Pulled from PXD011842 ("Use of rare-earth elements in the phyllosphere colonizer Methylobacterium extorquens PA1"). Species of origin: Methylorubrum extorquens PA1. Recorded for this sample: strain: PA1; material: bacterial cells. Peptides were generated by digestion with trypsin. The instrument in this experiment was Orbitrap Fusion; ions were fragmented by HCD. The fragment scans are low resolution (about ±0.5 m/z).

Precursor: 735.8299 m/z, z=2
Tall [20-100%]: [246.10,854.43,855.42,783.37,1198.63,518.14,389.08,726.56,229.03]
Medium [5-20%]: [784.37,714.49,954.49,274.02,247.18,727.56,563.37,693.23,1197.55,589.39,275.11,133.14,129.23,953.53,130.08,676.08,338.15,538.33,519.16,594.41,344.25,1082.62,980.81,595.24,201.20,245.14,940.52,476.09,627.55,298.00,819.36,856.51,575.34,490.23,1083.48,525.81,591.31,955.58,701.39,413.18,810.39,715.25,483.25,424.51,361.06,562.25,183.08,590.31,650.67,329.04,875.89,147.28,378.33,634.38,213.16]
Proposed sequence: C(+57.02)IDEVAGYSNSQK (prob. 0.99)
Modifications: carbamidomethylation on C1
Formula: C60H95N17O24S
Monoisotopic mass: 1469.6457 Da
Mass error: -0.3 ppm
Matched intensity: 52%
Bond coverage: 8 of 12
Precursor neutral mass: 1469.645 Da
Labelled peaks:
* 133.14 = a1
* 147.28 = y1
* 246.10 = a2
* 274.02 = b2
* 344.25 = y3-H2O
* 361.06 = a3
* 389.08 = b3
* 476.09 = y4
* 490.23 = a4
* 518.14 = b4
* 519.16 = b4 M+1
* 563.37 = y5
* 589.39 = a5
* 783.37 = y7
* 784.37 = y7 M+1
* 854.43 = y8
* 855.42 = y8 M+1
* 953.53 = y9
* 1082.62 = y10
* 1083.48 = y10 M+1
* 1197.55 = y11